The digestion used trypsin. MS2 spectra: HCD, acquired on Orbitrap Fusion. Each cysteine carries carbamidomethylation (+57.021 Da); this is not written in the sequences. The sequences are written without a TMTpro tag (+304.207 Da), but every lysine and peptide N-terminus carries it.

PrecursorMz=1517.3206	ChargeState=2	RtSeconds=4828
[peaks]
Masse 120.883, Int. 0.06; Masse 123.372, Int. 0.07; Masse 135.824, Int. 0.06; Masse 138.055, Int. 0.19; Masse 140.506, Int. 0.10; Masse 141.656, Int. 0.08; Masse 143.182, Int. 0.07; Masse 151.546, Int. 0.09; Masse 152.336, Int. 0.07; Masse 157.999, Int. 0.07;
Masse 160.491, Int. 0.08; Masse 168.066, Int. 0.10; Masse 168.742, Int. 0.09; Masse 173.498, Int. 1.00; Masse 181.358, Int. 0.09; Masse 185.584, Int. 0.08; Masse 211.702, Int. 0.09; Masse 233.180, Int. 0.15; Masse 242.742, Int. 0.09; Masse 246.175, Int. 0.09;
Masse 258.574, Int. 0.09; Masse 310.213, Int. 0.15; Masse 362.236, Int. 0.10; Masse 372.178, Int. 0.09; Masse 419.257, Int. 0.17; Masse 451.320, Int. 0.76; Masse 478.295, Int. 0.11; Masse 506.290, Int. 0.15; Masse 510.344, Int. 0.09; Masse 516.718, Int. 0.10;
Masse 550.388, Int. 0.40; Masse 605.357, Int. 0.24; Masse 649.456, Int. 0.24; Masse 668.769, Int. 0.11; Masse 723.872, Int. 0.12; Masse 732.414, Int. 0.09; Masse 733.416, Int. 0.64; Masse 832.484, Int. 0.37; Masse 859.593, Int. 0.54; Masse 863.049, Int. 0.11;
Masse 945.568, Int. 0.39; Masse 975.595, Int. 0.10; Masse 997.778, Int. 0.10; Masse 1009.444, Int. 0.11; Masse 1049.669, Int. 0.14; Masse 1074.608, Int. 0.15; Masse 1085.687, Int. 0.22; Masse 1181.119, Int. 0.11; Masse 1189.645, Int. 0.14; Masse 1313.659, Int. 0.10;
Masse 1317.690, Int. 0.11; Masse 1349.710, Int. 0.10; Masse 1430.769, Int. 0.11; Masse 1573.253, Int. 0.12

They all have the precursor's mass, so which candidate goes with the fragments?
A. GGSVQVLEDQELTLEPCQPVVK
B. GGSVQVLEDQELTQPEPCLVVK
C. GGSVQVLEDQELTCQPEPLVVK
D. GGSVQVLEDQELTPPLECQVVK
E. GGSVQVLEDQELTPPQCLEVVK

Choice C, GGSVQVLEDQELTCQPEPLVVK. Matches among the b and y ions: 13 for A, 13 for B, 15 for C, 13 for D and 13 for E.

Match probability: 99%
Peak assignments:
  451.320 y1
  550.388 y2
  649.456 y3
  859.593 y5
  1085.687 y7
  362.236 b1
  419.257 b2
  506.290 b3
  605.357 b4
  733.416 b5
  832.484 b6
  945.568 b7
  1074.608 b8
  1189.645 b9
  1317.690 b10
  478.295 a3
  310.213 internal PLV